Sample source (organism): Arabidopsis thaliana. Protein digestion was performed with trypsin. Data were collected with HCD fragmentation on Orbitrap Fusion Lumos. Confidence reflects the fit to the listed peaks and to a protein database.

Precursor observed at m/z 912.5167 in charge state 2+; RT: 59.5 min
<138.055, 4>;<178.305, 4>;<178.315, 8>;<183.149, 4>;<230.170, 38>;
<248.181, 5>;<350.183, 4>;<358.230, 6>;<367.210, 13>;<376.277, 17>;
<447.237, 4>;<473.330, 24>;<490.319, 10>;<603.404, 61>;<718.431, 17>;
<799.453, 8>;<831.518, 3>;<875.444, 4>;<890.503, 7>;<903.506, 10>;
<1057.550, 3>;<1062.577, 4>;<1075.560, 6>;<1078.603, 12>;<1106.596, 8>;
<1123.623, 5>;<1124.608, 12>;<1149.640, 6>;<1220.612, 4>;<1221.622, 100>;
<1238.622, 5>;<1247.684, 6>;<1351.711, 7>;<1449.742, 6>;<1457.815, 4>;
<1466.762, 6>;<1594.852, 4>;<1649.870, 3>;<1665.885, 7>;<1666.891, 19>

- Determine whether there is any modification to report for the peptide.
  Yes, namely a TMT 6/10/11-plex tag on the N-terminus and a TMT 6/10/11-plex tag on K13.

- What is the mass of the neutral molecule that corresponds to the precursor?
  1823.019 Da. Working: subtract the proton mass 1.00728 from the m/z, then multiply by 2.

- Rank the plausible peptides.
  [TMT6plex]-QQGSASSLSYLPK[TMT6plex]
Conf.: 99%

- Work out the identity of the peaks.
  {"230.170": "cleaved tag", "473.330": "y2", "376.277": "y1", "903.506": "precursor-H2O(2+)", "1351.711": "b11", "1075.560": "b9", "358.230": "b1", "1238.622": "b10", "875.444": "b7", "1220.612": "b10-H2O", "1057.550": "b9-H2O"}

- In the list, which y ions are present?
  y1 and y2.